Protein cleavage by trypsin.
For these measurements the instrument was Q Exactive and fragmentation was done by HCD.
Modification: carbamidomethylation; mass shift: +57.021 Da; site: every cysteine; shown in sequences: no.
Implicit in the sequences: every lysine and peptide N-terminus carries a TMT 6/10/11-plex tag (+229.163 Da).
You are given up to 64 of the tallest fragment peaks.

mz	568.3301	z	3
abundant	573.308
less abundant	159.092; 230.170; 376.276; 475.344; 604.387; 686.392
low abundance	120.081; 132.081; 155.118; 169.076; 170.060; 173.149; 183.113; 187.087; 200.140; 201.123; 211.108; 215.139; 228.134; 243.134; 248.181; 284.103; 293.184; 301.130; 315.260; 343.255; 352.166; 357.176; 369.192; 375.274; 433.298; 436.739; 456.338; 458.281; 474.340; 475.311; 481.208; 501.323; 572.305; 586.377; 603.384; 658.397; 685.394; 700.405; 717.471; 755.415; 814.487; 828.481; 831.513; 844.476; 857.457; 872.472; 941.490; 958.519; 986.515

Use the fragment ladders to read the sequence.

The precursor, m/z 568.3301 with charge state 3+, has neutral mass 1701.968 Da.

Beginning at water plus a proton (19.018), read the y ions from the C-terminus:
y1 376.276: +357.258 = K(+229.16)
y2 475.344: +99.068 = V
y3 604.387: +129.043 = E
y4 717.471: +113.084 = L/I
y5 831.513: +114.042 = N
From the final y ion to the full peptide (MH+): 871.46 = a gap that this step does not resolve

Here is the b series, read from the N-terminus and starting from a proton (1.007):
b1 343.255: +342.248 = L/I with the terminal +229.16
b2 458.281: +115.026 = D
b3 573.308: +115.027 = D
b4 686.392: +113.084 = L/I
b5 872.472: +186.080 = W
b6 986.515: +114.043 = N

The assignment is IDDIWNLEVK, and calculation gives its mass as 1701.971 Da. Caveat: nothing in these steps tells L from I.

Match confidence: 0.99
Ions assigned: 573.308 [b3] | 475.344 [y2] | 159.092 [imm. W] | 686.392 [b4] | 376.276 [y1] | 604.387 [y3] | 230.170 [whole tag] | 986.515 [b6] | 872.472 [b5] | 458.281 [b2] | 717.471 [y4] | 586.377 [y3-H2O] | 343.255 [b1] | 844.476 [a5] | 658.397 [a4] | 315.260 [a1] | 831.513 [y5] | 200.140 [int. NL-CO] | 301.130 [int. WN] | 215.139 [int. LE-CO] | 958.519 [a6] | 228.134 [int. NL] | 814.487 [y5-NH3] | 243.134 [int. LE] | 357.176 [int. NLE]